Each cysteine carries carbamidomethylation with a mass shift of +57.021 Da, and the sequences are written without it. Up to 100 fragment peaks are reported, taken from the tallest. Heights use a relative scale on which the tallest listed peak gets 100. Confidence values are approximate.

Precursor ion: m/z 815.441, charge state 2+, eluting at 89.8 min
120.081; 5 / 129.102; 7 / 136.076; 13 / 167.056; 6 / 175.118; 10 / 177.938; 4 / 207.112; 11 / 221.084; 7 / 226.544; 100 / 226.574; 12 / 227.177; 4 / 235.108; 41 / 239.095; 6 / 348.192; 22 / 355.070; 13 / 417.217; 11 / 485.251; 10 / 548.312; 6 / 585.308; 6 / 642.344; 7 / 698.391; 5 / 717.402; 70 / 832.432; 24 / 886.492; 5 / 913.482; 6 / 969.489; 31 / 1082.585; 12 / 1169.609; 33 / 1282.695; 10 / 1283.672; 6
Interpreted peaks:
mz,ion
175.118,y1
717.402,y6
832.432,y7
969.489,y8
485.251,y8^2
1082.585,y9
1169.609,y10
585.308,y10^2
1282.695,y11
698.391,y12^2
235.108,b2
348.192,b3
548.312,b5
913.482,b8
207.112,a2
227.177,int LL
120.081,immonium F
136.076,immonium Y
Best hit: YALLSLHDPLNFAR [confident, 99%]
Formula: C76H116N20O20
Calculated monoisotopic mass: 1628.8675 Da
Explained intensity: 63%
Bond coverage: 8 of 13
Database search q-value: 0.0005
Measured neutral mass: 1628.867 Da
Peptide ends: one end was not made by the enzyme
Order not fixed by the main ion series: Y1-A2, P9-A13

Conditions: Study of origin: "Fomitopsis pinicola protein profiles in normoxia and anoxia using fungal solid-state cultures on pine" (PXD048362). The specimen is from Fomitopsis pinicola. Enzymatic digestion was performed using trypsin. The mass spectrometer was Orbitrap Exploris 480.